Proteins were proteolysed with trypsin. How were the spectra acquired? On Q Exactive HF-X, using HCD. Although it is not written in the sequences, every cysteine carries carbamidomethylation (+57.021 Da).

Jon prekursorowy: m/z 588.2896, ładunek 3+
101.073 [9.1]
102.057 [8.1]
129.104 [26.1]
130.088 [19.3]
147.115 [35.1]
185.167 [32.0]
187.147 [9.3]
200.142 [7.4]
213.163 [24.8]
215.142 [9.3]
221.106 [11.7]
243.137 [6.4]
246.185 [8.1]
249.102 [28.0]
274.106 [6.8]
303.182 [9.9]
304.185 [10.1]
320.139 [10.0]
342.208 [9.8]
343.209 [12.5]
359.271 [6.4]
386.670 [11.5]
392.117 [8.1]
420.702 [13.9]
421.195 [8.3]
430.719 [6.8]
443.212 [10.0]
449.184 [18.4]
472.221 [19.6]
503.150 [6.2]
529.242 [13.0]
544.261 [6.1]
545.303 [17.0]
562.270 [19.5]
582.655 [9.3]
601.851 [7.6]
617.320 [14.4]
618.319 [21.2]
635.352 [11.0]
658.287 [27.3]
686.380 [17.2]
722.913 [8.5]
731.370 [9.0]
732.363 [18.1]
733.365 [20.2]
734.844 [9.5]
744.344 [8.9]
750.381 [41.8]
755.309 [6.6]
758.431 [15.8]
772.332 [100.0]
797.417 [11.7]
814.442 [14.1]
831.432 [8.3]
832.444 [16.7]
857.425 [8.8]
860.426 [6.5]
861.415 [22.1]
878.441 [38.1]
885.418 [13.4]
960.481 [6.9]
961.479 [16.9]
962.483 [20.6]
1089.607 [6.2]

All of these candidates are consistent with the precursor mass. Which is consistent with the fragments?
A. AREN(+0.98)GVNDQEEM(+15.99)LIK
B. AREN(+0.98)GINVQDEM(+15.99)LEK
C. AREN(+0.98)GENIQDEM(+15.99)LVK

Option C: AREN(+0.98)GENIQDEM(+15.99)LVK. Matching the b and y ions to the spectrum gives 4 for A, 4 for B and 13 for C.

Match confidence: 95%
Peak identities: 101.073 is imm Q, 102.057 is imm E, 129.104 is y_1-H2O, 130.088 is y_1-NH3, 147.115 is y_1, 185.167 is int(LV-CO), 213.163 is int(LV), 246.185 is y_2, 359.271 is y_3, 386.670 is b_7++, 392.117 is int(DEM(+15.99)), 430.719 is y_7-H2O++, 443.212 is b_8++, 472.221 is b_4, 529.242 is b_5, 618.319 is y_5-NH3, 635.352 is y_5, 658.287 is b_6, 686.380 is y_6-CH4SO, 732.363 is y_6-H2O, 750.381 is y_6, 755.309 is b_7-NH3, 772.332 is b_7, 814.442 is y_7-CH4SO, 857.425 is a_8, 860.426 is y_7-H2O, 861.415 is y_7-NH3, 878.441 is y_7, 885.418 is b_8